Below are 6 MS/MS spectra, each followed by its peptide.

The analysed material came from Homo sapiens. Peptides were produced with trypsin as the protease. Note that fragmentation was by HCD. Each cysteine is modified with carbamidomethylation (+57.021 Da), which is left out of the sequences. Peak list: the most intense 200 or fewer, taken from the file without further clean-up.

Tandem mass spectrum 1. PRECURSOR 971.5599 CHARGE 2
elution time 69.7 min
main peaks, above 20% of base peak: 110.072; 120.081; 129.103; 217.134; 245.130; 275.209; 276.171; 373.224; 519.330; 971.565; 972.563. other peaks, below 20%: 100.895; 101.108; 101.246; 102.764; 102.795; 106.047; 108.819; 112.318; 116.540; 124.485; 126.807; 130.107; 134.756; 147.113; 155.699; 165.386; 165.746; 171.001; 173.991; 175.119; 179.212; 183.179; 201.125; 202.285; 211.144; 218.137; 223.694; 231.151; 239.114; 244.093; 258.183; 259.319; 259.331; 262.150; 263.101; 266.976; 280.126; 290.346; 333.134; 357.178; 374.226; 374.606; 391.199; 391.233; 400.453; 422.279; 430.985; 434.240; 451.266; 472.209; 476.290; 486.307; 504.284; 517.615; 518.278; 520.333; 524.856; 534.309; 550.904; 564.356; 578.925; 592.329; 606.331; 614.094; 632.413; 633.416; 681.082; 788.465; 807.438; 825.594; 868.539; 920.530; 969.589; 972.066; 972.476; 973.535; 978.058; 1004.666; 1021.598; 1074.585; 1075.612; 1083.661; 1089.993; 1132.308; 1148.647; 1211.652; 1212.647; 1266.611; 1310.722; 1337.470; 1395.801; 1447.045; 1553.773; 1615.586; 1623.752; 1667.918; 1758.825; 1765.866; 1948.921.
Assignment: KFDLDQLITHVLPFKK
Chance of being right: 99%
Competing matches: none in contention
Peak labels: 147.113 y1, 275.209 y2, 422.279 y3, 519.330 y4, 632.413 y5, 868.539 y7, 969.589 y8, 276.171 b2, 391.199 b3, 504.284 b4, 973.535 b8, 1074.585 b9, 1211.652 b10, 606.331 b10++, 1310.722 b11, 1667.918 b14, 129.103 y1-H2O, 258.183 y2-NH3, 476.290 y8-H2O++, 101.108 a1, 971.565 p++, 357.178 LDQ internal, 373.224 PFK internal, 451.266 ITHV internal, 472.209 DLDQ internal, 486.307 LPFK internal, 110.072 imm H, 120.081 imm F, 130.107 y1-H2O 13C, 374.226 PFK internal 13C, 520.333 y4 13C, 633.416 y5 13C, 972.066 p++ 13C, 1212.647 b10 13C

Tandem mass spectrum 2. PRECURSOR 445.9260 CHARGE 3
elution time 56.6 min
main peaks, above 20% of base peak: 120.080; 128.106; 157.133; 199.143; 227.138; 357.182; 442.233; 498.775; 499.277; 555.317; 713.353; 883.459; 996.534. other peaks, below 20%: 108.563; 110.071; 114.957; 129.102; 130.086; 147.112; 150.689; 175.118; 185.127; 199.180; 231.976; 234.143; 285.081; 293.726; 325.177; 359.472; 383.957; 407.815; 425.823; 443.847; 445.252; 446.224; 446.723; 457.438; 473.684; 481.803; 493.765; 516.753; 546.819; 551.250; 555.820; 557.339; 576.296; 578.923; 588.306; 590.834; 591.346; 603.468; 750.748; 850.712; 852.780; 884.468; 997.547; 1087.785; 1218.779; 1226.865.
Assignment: (+42.01)-LAILGIHNEVSK
Chance of being right: 99%
Competing matches: none in contention
Peak labels: 147.112 y1, 234.143 y2, 576.296 y5, 713.353 y6, 357.182 y6++, 883.459 y8, 442.233 y8++, 996.534 y9, 498.775 y9++, 555.317 y10++, 590.834 y11++, 227.138 b2, 129.102 y1-H2O, 130.086 y1-NH3, 493.765 b9-NH3++, 128.106 a1, 199.143 a2, 157.133 AI-CO internal, 185.127 AI internal, 110.071 imm H, 499.277 y9++ 13C, 555.820 y10++ 13C, 884.468 y8 13C

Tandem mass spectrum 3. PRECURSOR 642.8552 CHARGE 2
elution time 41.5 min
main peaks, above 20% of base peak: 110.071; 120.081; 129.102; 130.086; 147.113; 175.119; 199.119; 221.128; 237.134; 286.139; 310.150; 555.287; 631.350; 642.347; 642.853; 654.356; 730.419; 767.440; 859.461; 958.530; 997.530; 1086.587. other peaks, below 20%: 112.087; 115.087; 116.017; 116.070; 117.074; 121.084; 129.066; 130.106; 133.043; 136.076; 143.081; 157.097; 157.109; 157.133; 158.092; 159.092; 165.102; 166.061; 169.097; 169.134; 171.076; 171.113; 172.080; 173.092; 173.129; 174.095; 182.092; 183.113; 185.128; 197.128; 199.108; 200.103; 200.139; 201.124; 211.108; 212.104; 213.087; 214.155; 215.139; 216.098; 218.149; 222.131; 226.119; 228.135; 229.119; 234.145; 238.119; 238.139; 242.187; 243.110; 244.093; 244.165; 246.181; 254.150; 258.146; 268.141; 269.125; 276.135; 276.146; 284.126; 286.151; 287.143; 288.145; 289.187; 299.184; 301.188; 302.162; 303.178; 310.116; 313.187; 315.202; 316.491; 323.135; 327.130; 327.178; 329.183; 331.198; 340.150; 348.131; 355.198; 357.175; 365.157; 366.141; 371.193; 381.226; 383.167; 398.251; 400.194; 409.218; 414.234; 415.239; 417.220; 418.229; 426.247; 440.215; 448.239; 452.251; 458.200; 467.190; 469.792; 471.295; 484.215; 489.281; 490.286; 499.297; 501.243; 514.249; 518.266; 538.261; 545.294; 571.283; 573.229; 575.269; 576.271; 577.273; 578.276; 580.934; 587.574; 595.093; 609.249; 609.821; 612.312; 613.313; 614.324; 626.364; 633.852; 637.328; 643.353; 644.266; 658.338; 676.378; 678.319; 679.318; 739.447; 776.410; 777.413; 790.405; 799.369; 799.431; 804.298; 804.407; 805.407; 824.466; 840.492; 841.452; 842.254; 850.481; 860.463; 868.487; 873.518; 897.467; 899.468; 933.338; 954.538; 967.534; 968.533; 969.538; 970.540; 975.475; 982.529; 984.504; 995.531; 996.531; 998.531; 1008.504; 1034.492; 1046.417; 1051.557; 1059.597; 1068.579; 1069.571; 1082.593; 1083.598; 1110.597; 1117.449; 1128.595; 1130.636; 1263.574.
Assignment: (+42.01)-RQVEVLTNQR
Chance of being right: 99%
Competing matches: none in contention
Peak labels: 175.119 y1, 303.178 y2, 417.220 y3, 518.266 y4, 631.350 y5, 730.419 y6, 859.461 y7, 958.530 y8, 1086.587 y9, 199.119 b1, 327.178 b2, 426.247 b3, 555.287 b4, 654.356 b5, 767.440 b6, 868.487 b7, 982.529 b8, 1110.597 b9, 157.109 y1-H2O, 158.092 y1-NH3, 286.151 y2-NH3, 400.194 y3-NH3, 501.243 y4-NH3, 614.324 y5-NH3, 841.452 y7-H2O, 1068.579 y9-H2O, 1069.571 y9-NH3, 310.150 b2-NH3, 409.218 b3-NH3, 538.261 b4-NH3, 637.328 b5-NH3, 850.481 b7-H2O, 299.184 a2, 398.251 a3, 626.364 a5, 739.447 a6, 840.492 a7, 954.538 a8, 1082.593 a9, 633.852 p-H2O++, 642.853 p++, 197.128 LT-H2O internal, 200.139 QV-CO internal, 201.124 VE-CO internal, 211.108 VE-H2O internal, 215.139 LT internal, 216.098 TN internal, 228.135 QV internal, 229.119 VE internal, 243.110 NQ internal, 329.183 LTN internal, 357.175 QVE internal, 112.087 imm R-NH3, 643.353 p++ 13C, 860.463 y7 13C, 1083.598 a9 13C

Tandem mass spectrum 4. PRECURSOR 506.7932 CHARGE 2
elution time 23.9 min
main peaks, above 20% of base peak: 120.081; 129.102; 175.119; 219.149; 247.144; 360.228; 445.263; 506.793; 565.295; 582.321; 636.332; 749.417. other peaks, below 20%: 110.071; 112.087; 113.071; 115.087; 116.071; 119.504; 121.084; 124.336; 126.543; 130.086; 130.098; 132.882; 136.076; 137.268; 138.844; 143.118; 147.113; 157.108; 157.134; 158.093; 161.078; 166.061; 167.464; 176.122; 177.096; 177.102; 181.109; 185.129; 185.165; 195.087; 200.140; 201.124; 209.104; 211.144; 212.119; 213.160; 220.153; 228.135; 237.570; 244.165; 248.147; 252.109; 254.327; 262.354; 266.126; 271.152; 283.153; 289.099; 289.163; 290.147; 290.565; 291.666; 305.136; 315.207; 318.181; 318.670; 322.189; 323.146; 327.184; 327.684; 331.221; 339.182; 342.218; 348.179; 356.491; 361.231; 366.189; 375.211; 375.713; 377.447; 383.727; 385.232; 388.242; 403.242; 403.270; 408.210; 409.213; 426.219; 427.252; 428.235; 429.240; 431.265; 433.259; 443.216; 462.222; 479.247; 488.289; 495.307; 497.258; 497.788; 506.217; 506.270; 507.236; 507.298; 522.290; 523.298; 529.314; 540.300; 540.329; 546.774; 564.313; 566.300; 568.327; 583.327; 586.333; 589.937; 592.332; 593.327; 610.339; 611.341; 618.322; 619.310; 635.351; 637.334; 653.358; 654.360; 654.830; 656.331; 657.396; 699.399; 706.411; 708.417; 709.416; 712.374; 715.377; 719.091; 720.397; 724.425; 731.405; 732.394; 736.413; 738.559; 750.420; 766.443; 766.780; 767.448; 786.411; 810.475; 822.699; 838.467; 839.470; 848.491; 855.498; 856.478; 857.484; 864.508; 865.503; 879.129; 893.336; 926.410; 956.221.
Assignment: FVLAHGGRR
Chance of being right: 99%
Competing matches: none in contention
Peak labels: 175.119 y1, 331.221 y2, 388.242 y3, 445.263 y4, 582.321 y5, 291.666 y5++, 653.358 y6, 327.184 y6++, 766.443 y7, 383.727 y7++, 865.503 y8, 433.259 y8++, 247.144 b2, 360.228 b3, 431.265 b4, 568.327 b5, 838.467 b8, 157.108 y1-H2O, 158.093 y1-NH3, 427.252 y4-H2O, 428.235 y4-NH3, 565.295 y5-NH3, 283.153 y5-NH3++, 636.332 y6-NH3, 318.670 y6-NH3++, 749.417 y7-NH3, 375.211 y7-NH3++, 848.491 y8-NH3, 342.218 b3-H2O, 219.149 a2, 403.270 a4, 540.329 a5, 810.475 a8, 497.788 p-H2O++, 506.793 p++, 157.134 LA-CO internal, 181.109 AH-CO internal, 185.129 LA internal, 185.165 VL-CO internal, 195.087 HG internal, 209.104 AH internal, 213.160 VL internal, 252.109 HGG internal, 266.126 AHG internal, 271.152 GGR internal, 322.189 LAH internal, 323.146 AHGG internal, 408.210 HGGR internal, 110.071 imm H, 112.087 imm R-NH3, 120.081 imm F, 121.084 imm F 13C, 176.122 y1 13C, 220.153 a2 13C, 248.147 b2 13C, 327.684 y6++ 13C, 361.231 b3 13C, 409.213 HGGR internal 13C, 429.240 y4-NH3 13C, 507.298 p++ 13C, 566.300 y5-NH3 13C, 583.327 y5 13C, 637.334 y6-NH3 13C, 654.360 y6 13C, 750.420 y7-NH3 13C, 767.448 y7 13C, 839.470 b8 13C

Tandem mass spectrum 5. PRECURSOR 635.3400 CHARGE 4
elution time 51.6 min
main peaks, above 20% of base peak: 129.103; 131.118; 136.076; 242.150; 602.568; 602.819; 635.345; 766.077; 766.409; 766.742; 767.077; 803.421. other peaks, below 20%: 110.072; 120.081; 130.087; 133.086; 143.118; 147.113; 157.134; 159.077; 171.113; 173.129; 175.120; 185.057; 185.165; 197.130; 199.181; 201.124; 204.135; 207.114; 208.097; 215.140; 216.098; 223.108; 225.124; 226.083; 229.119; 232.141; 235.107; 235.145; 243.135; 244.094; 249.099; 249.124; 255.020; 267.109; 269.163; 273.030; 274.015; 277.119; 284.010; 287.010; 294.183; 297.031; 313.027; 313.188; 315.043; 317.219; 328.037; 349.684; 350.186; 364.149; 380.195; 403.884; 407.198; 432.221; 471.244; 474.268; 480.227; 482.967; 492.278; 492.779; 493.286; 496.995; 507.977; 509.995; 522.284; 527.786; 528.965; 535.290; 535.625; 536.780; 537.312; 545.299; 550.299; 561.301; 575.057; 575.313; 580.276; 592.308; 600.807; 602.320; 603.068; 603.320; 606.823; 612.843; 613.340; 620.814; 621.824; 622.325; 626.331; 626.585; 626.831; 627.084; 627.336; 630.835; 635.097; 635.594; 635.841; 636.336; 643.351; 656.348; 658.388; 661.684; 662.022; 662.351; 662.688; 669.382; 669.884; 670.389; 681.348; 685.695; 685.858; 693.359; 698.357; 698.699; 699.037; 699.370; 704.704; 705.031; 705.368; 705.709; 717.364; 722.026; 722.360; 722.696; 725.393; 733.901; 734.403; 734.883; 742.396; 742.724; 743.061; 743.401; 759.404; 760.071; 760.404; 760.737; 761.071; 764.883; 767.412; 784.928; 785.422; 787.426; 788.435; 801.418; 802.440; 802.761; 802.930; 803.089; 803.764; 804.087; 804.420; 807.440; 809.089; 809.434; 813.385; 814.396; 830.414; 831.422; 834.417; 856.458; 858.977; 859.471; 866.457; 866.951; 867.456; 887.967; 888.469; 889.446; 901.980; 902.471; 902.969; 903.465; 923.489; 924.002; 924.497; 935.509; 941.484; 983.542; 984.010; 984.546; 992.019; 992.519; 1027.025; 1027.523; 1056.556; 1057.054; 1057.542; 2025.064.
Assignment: LQAIEHELHELGLLKDHSLEGR with an M+1 precursor
Chance of being right: 90%
Competing matches: none in contention
Peak labels: 175.120 y1, 232.141 y2, 474.268 y4, 561.301 y5, 698.357 y6, 349.684 y6++, 813.385 y7, 407.198 y7++, 941.484 y8, 471.244 y8++, 527.786 y9++, 612.843 y11++, 669.382 y12++, 733.901 y13++, 802.440 y14++, 535.290 y14+++, 858.977 y15++, 923.489 y16++, 992.019 y17++, 661.684 y17+++, 1056.556 y18++, 704.704 y18+++, 766.077 y20+++, 606.823 y21++++, 242.150 b2, 313.188 b3, 600.807 b10++, 685.858 b12++, 742.396 b13++, 725.393 y13-NH3++, 225.124 b2-NH3, 537.312 b5-H2O, 803.421 b7-H2O, 630.835 p-NH3++++, 635.097 p++++, 380.195 IEH internal, 110.072 imm H, 350.186 y6++ 13C, 535.625 y14+++ 13C, 613.340 y11++ 13C, 635.345 p++++ 13C, 635.594 p++++ 13C2, 635.841 p++++ 13C3, 662.022 y17+++ 13C, 662.351 y17+++ 13C2, 662.688 y17+++ 13C3, 669.884 y12++ 13C, 670.389 y12++ 13C2, 734.403 y13++ 13C, 766.409 y20+++ 13C, 766.742 y20+++ 13C2, 767.077 y20+++ 13C3, 804.420 b7-H2O 13C, 814.396 y7 13C, 859.471 y15++ 13C, 992.519 y17++ 13C, 1057.054 y18++ 13C

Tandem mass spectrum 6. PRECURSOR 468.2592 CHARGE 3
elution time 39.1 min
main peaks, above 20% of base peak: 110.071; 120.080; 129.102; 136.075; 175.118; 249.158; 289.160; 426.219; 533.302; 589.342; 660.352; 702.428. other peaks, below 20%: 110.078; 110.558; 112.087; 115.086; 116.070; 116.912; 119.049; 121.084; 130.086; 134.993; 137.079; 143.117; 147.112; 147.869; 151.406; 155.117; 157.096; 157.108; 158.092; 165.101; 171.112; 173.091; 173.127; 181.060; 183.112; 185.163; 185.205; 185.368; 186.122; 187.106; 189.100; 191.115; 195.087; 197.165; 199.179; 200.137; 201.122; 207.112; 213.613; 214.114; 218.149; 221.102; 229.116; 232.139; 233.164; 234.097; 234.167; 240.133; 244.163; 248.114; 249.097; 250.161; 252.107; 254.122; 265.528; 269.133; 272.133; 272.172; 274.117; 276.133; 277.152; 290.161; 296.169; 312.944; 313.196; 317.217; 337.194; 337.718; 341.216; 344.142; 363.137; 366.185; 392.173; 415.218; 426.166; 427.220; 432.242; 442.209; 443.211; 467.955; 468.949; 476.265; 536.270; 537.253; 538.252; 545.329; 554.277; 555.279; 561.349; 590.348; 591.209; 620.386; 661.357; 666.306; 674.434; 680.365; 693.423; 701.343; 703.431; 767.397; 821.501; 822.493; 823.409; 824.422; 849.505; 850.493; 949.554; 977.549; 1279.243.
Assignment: GVRYILFQHGGR
Chance of being right: 99%
Competing matches: none in contention
Peak labels: 175.118 y1, 232.139 y2, 289.160 y3, 426.219 y4, 213.613 y4++, 554.277 y5, 701.343 y6, 157.096 b2, 313.196 b3, 476.265 b4, 589.342 b5, 702.428 b6, 849.505 b7, 977.549 b8, 157.108 y1-H2O, 158.092 y1-NH3, 272.133 y3-NH3, 537.253 y5-NH3, 269.133 y5-NH3++, 296.169 b3-NH3, 129.102 a2, 561.349 a5, 674.434 a6, 821.501 a7, 949.554 a8, 195.087 HG internal, 249.158 YI-CO internal, 252.107 HGG internal, 276.133 FQ internal, 277.152 YI internal, 110.071 imm H, 112.087 imm R-NH3, 120.080 imm F, 136.075 imm Y, 121.084 imm F 13C, 137.079 imm Y 13C, 250.161 YI-CO internal 13C, 290.161 y3 13C, 427.220 y4 13C, 538.252 y5-NH3 13C, 555.279 y5 13C, 590.348 b5 13C, 703.431 b6 13C